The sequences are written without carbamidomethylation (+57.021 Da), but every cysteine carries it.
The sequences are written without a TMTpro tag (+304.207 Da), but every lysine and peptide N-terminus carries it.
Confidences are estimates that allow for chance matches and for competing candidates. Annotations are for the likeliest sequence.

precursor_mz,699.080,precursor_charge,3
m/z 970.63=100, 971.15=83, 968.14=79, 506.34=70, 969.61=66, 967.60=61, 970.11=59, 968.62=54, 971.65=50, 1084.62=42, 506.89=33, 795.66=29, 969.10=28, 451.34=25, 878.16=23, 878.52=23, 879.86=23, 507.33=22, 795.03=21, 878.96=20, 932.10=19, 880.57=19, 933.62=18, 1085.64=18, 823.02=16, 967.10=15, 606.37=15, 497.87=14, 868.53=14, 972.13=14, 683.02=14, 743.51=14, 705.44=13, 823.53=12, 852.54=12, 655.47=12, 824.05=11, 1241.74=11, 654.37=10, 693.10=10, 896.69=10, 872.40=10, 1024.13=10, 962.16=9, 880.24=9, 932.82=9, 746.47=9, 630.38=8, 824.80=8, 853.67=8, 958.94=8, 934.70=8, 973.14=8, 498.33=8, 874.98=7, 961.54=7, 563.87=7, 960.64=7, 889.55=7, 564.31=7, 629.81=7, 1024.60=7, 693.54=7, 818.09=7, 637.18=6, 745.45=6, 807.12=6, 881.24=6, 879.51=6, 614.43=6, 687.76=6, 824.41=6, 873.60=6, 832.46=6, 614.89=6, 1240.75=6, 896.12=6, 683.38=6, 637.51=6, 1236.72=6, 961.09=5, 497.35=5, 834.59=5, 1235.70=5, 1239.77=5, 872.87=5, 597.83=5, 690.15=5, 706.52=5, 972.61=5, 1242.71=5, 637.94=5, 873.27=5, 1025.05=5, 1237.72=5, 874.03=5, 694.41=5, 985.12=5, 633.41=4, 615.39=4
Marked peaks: 451.34 is y(1); 506.34 is y(3)^2; 606.37 is b(3); 614.43 is y(5)^2; 693.10 is p-18^3; 705.44 is b(4); 706.52 is b(4) isotope; 745.45 is y(7)^2; 795.03 is y(8)^2; 823.02 is b(9)^2; 852.54 is y(9)^2; 868.53 is b(5); 969.61 is b(6); 1084.62 is b(7); 1085.64 is b(7) isotope
Hits: {"SDVVYTDQKK": "99%"}
Modifications: only the fixed ones | Molecular formula: C75[13C]21H158N16[15N]6O28 | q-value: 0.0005

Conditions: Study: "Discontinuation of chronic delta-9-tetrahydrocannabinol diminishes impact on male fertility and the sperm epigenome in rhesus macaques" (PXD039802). The sample analysed here came from Macaca mulatta. Adult male rhesus macaques consumed daily THC edibles with stepwise dose increases, then stopped THC; each animal served as its own control. Seminal fluid was sampled before THC, at moderate and heavy THC doses, and after discontinuation, and compared by TMT quantitative proteomics. The sample: run type: fraction series; material: seminal fluid; mixed conditions: pre-THC, moderate THC, heavy THC and post-discontinuation samples plus pooled reference. The digestion used trypsin. The peptides were measured on Orbitrap Fusion. Fragment masses are of low resolution, good to about 0.5 m/z.